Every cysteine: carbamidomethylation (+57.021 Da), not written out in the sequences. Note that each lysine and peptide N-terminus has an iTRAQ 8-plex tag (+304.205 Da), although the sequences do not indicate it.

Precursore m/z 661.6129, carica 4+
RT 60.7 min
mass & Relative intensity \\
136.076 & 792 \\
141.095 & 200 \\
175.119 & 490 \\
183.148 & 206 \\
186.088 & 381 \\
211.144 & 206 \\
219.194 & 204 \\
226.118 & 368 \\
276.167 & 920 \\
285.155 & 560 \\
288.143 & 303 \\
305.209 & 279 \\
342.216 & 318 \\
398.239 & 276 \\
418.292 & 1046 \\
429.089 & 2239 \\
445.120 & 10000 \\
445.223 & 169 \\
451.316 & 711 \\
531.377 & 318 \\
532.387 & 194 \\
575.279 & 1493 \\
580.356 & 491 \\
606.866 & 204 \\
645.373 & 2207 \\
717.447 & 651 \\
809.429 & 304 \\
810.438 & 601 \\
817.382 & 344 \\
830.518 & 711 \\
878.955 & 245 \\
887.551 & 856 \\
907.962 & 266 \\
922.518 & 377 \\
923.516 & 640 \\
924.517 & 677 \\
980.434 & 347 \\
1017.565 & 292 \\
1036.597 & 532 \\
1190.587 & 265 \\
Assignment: ILEGLGPQVELPLYNQPSDTR
How sure: high, 99%
Mods: only the fixed ones | Elemental formula: C111[13C]7H191N30[15N]O37 | Calculated mass: 2642.4222 Da | Precursor mass error: +0.1 ppm | Cleavages seen: 11 of 20 | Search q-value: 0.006 | Protein: Nuclear receptor co-repressor 2 (Ncor2, A0A0G2JU91) | Location: 244-264 | Observed mass: 2642.422 Da | Stretches of unproven order: E3-G4, P7-L11, P12-L13, N15-Q16, P17-D19
Marked peaks:
136.076 immonium Y
175.119 y1
276.167 y2
288.143 y5++
305.209 cleaved tag
418.292 b1
531.377 b2
532.387 b2 M+1
575.279 y5
717.447 b4
817.382 y7
830.518 b5
878.955 y15++
887.551 b6
980.434 y8
1190.587 y10

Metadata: The biological source of the sample is Rattus rattus. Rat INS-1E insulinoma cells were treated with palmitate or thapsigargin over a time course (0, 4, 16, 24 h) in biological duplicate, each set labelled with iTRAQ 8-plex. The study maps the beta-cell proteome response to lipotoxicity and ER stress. The sample: material: INS-1E insulinoma cells; strain: INS-1E. The enzyme used for digestion was trypsin. Recorded with HCD fragmentation (instrument: LTQ Orbitrap Velos).